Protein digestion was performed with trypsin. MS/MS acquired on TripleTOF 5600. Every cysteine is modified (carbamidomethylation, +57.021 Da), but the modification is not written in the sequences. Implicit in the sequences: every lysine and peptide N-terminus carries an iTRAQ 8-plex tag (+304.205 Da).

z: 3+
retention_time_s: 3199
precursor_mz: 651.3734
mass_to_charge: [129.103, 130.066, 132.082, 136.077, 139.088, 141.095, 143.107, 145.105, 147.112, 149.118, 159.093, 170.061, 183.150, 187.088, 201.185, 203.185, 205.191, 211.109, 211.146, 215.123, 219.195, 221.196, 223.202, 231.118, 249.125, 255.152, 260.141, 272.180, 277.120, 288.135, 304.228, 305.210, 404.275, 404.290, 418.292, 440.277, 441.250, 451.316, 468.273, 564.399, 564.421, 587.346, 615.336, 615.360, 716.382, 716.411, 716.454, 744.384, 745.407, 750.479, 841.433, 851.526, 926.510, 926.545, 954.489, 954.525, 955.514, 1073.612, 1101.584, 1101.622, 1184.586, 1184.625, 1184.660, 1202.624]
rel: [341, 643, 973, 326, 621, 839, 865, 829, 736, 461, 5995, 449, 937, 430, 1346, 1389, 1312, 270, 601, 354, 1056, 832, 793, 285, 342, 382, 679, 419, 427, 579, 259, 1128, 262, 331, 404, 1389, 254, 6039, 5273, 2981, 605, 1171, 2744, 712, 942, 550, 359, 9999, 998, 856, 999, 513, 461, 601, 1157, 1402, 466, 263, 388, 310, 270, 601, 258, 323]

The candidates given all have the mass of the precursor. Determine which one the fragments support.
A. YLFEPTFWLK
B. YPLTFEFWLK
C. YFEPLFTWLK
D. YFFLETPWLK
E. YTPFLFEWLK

C, i.e. YFEPLFTWLK. Matched b and y ions: 6 for A, 6 for B, 11 for C, 6 for D and 7 for E.

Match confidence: firm
What each peak is: 451.32: y1, 564.40: y2, 750.48: y3, 851.53: y4, 468.27: b1, 615.34: b2, 744.38: b3, 841.43: b4, 954.53: b5, 1101.58: b6, 1202.62: b7, 1184.63: b7-H2O, 440.28: a1, 587.35: a2, 716.38: a3, 288.14: TW internal, 136.08: immonium Y, 159.09: immonium W, 305.21: intact tag